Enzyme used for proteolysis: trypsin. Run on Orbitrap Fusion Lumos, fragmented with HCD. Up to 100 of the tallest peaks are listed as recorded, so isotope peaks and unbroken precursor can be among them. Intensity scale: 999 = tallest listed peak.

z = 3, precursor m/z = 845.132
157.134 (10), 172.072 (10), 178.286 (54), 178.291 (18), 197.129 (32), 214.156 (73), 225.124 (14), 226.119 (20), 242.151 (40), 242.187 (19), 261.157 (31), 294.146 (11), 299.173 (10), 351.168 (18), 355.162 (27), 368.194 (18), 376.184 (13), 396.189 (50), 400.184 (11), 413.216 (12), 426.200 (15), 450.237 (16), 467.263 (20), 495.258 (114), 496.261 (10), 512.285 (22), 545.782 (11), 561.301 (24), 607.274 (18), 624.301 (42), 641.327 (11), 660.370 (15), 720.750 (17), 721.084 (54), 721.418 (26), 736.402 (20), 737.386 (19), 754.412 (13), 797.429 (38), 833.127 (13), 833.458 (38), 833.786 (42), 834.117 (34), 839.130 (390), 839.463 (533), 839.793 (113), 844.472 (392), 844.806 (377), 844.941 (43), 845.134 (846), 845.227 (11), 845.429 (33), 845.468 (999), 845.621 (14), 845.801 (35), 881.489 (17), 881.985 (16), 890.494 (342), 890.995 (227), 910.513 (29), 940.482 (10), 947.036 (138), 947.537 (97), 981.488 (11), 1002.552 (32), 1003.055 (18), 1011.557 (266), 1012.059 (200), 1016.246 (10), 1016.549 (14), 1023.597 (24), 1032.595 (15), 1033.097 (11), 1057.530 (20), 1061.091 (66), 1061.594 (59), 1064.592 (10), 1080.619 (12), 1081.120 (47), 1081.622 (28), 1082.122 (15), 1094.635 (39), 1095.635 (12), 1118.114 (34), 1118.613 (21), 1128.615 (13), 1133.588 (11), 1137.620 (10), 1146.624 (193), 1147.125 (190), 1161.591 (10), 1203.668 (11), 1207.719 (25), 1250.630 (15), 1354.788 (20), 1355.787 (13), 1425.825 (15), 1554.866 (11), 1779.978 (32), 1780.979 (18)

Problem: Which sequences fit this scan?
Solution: QIGNVELPQEAFLAILHVGKDNK (99%)

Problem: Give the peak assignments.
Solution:
internal GN: 172.072
a2: 214.156
b2-NH3: 225.124
internal PQ: 226.119
b2: 242.151
y2: 261.157
b3: 299.173
internal PQE: 355.162
y3: 376.184
b4-NH3: 396.189
internal GNVE: 400.184
b4: 413.216
internal PQEA: 426.200
b5-NH3: 495.258
b5-NH3+i: 496.261
b5: 512.285
y5: 561.301
b6-NH3: 624.301
b6: 641.327
y6: 660.370
b7-H2O: 736.402
b7-NH3: 737.386
b7: 754.412
y7: 797.429
b8-H2O: 833.458
prec-H2O(3+): 839.130
prec-H2O(3+)+i: 839.463
prec-H2O(3+)+2i: 839.793
prec(3+): 845.134
prec(3+)+i: 845.468
prec(3+)+2i: 845.801
y16-H2O(2+): 881.489
y16-H2O(2+)+i: 881.985
y16(2+): 890.494
y16(2+)+i: 890.995
y8: 910.513
y17(2+): 947.036
y17(2+)+i: 947.537
y18-H2O(2+): 1002.552
y18-H2O(2+)+i: 1003.055
y18(2+): 1011.557
y18(2+)+i: 1012.059
y9: 1023.597
y19(2+): 1061.091
y19(2+)+i: 1061.594
y10: 1094.635
y10+i: 1095.635
y20(2+): 1118.114
y20(2+)+i: 1118.613
y21(2+): 1146.624
y21(2+)+i: 1147.125
b11-H2O: 1161.591
y11: 1207.719
y12: 1354.788
y12+i: 1355.787
y13: 1425.825
y14: 1554.866
y16: 1779.978
y16+i: 1780.979

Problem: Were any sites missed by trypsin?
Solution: 1 (after K20).

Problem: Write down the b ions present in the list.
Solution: b2, b3, b4, b5, b6 and b7.

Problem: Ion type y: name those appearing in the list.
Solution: y2, y3, y5, y6, y7, y8, y9, y10, y11, y12, y13, y14, y16, y17, y18, y19, y20 and y21.